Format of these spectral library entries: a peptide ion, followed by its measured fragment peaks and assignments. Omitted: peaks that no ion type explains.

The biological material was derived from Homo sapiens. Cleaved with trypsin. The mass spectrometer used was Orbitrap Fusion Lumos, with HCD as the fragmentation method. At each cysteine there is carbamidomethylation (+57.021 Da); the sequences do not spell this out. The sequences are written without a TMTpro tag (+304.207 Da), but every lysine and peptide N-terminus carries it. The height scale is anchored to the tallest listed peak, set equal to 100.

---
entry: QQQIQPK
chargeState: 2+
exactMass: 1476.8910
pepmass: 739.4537
mz_array: [305.2146, 370.2090, 405.2789, 433.2736, 451.3206, 498.2692, 533.3376, 548.3734, 561.3323, 658.4214, 659.4058, 661.3954, 676.4319, 689.3908, 730.9404, 774.4798, 785.4468, 789.5157, 802.4746, 900.5472, 902.5378, 913.5073, 917.5737, 930.5328, 1028.6061, 1045.6299]
intensity_array: [10, 2, 5, 26, 12, 2, 4, 100, 15, 11, 16, 7, 14, 38, 16, 7, 2, 11, 40, 2, 8, 5, 6, 68, 5, 6]
assignment: ["cleaved tag", "int. QQI", "a1+", "b1+", "y1+", "int. QQIQ", "a2+", "y2+", "b2+", "y3-H2O+", "y3-NH3+", "a3+", "y3+", "b3+", "precursor-NH3++", "a4+", "b4-NH3+", "y4+", "b4+", "y5-NH3+", "a5+", "b5-NH3+", "y5+", "b5+", "y6-NH3+", "y6+"]
Match confidence: 0.99

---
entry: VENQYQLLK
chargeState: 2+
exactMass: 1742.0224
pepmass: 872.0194
mz_array: [305.2141, 376.2883, 404.2830, 451.3203, 533.3260, 564.4044, 647.3676, 677.4887, 775.4269, 788.5214, 805.5472, 938.4898, 939.4932, 968.6117, 1066.5488, 1179.6327, 1210.7108, 1292.7240, 1339.7545]
intensity_array: [41, 36, 76, 100, 37, 64, 19, 38, 38, 12, 23, 33, 35, 25, 44, 34, 10, 21, 14]
assignment: ["cleaved tag", "a1+", "b1+", "y1+", "b2+", "y2+", "b3+", "y3+", "b4+", "y4-NH3+", "y4+", "b5+", "b5+ 13C", "y5+", "b6+", "b7+", "y7+", "b8+", "y8+"]
Match confidence: 0.99

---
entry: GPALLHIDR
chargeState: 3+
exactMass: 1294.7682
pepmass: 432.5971
mz_array: [110.0716, 141.1024, 158.0926, 169.0973, 175.1190, 223.1554, 251.1504, 270.6483, 273.1196, 282.1815, 290.1460, 305.2148, 327.1903, 334.2414, 362.2363, 364.2344, 366.1772, 386.2033, 403.2301, 459.2893, 467.7762, 502.3316, 522.2778, 523.2622, 530.3263, 540.2889, 615.4154, 636.3469, 643.4100, 653.3726, 756.4936, 766.4565, 837.4927, 934.5452]
intensity_array: [46, 2, 4, 3, 47, 19, 25, 43, 7, 3, 15, 9, 3, 2, 55, 6, 3, 3, 44, 2, 2, 30, 2, 10, 100, 59, 20, 3, 46, 29, 10, 11, 8, 8]
assignment: ["imm H", "int. PA-CO", "y1-NH3+", "int. PA", "y1+", "int. LH-CO", "int. LH", "y4++", "y2-NH3+", "int. PAL", "y2+", "cleaved tag", "y5++", "a1+", "b1+", "int. LLH", "int. HID", "y3-NH3+", "y3+", "b2+", "y8++", "a3+", "y4-H2O+", "y4-NH3+", "b3+", "y4+", "a4+", "y5-NH3+", "b4+", "y5+", "b5+", "y6+", "y7+", "y8+"]
Match confidence: 0.99